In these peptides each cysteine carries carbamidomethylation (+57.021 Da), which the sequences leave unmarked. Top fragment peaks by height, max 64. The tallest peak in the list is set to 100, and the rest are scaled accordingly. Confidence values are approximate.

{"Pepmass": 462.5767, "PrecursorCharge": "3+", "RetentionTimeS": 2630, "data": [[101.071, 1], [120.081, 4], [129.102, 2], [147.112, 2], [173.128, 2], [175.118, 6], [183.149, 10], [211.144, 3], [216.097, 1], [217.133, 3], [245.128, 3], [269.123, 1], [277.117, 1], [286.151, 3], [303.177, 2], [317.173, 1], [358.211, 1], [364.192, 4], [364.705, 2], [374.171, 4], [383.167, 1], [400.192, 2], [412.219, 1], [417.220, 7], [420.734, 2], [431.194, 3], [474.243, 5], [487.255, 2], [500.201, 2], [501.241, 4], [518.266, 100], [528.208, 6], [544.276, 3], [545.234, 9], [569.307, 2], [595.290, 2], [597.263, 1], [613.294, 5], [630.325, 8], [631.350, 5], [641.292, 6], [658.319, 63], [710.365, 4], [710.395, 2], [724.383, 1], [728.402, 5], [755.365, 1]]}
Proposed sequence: IPFEGNPITNQR
Probability correct: 0.99
Next best: none close
PTMs: none; Molecular formula: C61H96N18O19; Theoretical neutral mass: 1384.7099 Da; Mass error: -1.2 ppm; Cleavages seen: 10 of 11; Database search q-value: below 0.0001
Assigned peaks: 101.071: Imm-Q, 120.081: Imm-F, 175.118: y1, 183.149: a2, 211.144: b2, 216.097: TN internal, 217.133: PF-CO internal, 245.128: PF internal, 269.123: GNP internal, 277.117: FE internal, 286.151: y2-NH3, 303.177: y2, 358.211: b3, 364.705: y6^2, 374.171: PFE internal, 400.192: y3-NH3, 417.220: y3, 431.194: PFEG internal, 487.255: b4, 501.241: y4-NH3, 518.266: y4, 544.276: b5, 545.234: PFEGN internal, 630.325: a6, 631.350: y5, 641.292: b6-NH3, 658.319: b6, 710.395: y6-H2O, 728.402: y6, 755.365: b7

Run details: The analysed material came from Sordaria macrospora. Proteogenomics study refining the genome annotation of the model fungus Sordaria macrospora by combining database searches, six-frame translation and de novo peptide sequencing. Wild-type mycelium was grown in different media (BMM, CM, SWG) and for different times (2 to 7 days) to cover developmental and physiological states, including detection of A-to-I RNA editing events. Recorded for this sample: strain: R19027 (wild type); genotype: wild type; genome: PRJNA391581; material: mycelium; time: 7 days; medium: BMM liquid medium; method: trypsin digestion, pH 8. Digestion enzyme: trypsin.